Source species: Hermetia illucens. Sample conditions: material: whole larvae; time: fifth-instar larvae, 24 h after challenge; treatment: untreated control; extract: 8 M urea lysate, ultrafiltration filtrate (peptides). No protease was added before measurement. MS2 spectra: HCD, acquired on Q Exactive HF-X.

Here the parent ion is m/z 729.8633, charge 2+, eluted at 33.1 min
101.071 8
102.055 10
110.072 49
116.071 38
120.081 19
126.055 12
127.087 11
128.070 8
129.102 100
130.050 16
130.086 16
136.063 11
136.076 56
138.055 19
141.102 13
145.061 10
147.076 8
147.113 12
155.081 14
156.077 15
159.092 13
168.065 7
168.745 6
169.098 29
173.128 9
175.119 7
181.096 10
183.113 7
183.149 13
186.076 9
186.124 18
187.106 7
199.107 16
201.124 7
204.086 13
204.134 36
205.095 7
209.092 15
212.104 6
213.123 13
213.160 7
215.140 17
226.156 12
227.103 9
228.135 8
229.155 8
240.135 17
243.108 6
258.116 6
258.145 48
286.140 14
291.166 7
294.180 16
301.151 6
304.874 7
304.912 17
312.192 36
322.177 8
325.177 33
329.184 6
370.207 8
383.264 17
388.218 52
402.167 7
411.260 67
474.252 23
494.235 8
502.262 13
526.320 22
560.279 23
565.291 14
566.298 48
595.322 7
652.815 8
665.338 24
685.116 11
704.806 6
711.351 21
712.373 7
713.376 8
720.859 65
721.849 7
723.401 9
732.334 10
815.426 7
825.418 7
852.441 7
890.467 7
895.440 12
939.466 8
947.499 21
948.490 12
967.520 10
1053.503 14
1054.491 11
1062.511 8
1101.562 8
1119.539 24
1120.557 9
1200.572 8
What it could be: {"EPIGDGPKYNPSGK": "high, 99%"}
Mods: none
Precursor error: -2.1 ppm
Matched intensity: 39%
Backbone bonds with an ion: 10 of 13
Neutral mass: 1457.712 Da
Residues whose order the peaks leave open: E1-P2, P7-Y9
Interpreted peaks:
a(1)	102.055
y(1)-18	129.102
y(1)-17	130.086
immonium Y	136.076
y(1)	147.113
y(2)-18	186.124
y(2)-17	187.106
a(2)	199.107
y(2)	204.134
b(2)-18	209.092
b(2)	227.103
IGD internal	286.140
y(3)	291.166
a(3)	312.192
b(3)-18	322.177
y(4)-18	370.207
y(4)	388.218
y(9)(2+)	474.252
y(5)	502.262
y(11)(2+)	560.279
precursor-18(2+)	720.859
y(8)	890.467
b(9)-18	939.466
y(9)	947.499
b(10)-18	1053.503
b(10)-17	1054.491
y(10)	1062.511
y(11)	1119.539